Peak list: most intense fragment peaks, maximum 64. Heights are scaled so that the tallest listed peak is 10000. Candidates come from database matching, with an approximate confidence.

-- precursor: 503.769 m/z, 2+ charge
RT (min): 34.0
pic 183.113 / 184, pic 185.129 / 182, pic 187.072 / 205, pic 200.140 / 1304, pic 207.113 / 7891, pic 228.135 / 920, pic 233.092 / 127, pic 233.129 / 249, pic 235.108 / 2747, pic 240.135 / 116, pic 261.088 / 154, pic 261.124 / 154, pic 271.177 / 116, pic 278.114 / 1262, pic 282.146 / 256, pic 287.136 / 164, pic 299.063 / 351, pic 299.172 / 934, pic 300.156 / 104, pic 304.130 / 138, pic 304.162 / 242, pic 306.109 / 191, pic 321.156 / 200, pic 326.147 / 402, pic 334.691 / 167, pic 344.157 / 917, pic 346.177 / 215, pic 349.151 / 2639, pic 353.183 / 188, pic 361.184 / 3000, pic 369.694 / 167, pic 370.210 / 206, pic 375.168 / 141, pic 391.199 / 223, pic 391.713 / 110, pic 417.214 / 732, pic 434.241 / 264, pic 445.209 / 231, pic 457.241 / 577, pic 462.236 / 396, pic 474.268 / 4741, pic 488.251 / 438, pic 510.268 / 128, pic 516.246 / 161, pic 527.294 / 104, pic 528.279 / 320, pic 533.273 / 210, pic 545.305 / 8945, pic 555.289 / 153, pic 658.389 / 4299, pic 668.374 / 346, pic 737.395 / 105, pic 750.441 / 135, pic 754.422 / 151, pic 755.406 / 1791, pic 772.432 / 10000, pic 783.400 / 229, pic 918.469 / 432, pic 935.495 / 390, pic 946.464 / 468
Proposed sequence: AYNLAIGER (0.99)
Formula: C44H71N13O14 | Calculated monoisotopic mass: 1005.5243 Da | Explained intensity: 90% | Bonds covered: 7 of 8 | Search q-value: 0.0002 | From protein: Cell shape-determining protein MreB (mreB-1, Q8KEY5) | Taxon: Chlorobaculum tepidum | Precursor neutral mass: 1005.523 Da | Order not shown by the fragments: E8-R9
Labelled peaks:
  304.162 y2
  361.184 y3
  474.268 y4
  545.305 y5
  658.389 y6
  772.432 y7
  935.495 y8
  235.108 b2
  349.151 b3
  462.236 b4
  533.273 b5
  287.136 y2-NH3
  344.157 y3-NH3
  457.241 y4-NH3
  527.294 y5-H2O
  528.279 y5-NH3
  754.422 y7-H2O
  755.406 y7-NH3
  918.469 y8-NH3
  445.209 b4-NH3
  516.246 b5-NH3
  207.113 a2
  321.156 a3
  434.241 a4
  185.129 internal-LA
  187.072 internal-GE
  200.140 internal-NL-CO
  228.135 internal-NL
  278.114 internal-YN
  282.146 internal-IGE-H2O
  299.172 internal-NLA
  300.156 internal-IGE
  391.199 internal-YNL

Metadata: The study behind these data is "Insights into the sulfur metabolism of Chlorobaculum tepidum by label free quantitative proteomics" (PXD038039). The sample material stems from Chlorobaculum tepidum TLS. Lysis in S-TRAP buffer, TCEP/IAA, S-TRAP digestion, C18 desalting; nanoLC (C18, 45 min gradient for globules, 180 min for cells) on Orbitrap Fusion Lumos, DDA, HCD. Sample conditions: material: extracellular sulfur globules; time: 40 hours post incubation. enzyme=trypsin. Acquired with HCD fragmentation.